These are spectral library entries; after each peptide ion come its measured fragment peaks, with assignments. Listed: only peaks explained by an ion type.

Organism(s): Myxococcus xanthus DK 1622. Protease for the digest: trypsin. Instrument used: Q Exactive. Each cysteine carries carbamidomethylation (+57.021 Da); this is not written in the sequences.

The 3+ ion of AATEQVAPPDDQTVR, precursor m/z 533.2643
115.09 406 a2+
143.08 365 b2+
158.09 110 y1-NH3+
175.12 680 y1+
274.19 135 y2+
359.16 194 internal TEQ
415.70 236 y7++
464.23 883 y8++
483.22 159 b5-H2O+
501.23 183 b5+
503.29 209 y4+
600.30 213 b6+
618.32 252 y5+
733.35 287 y6+
830.40 999 y7+
927.45 653 y8+
Confidence: confident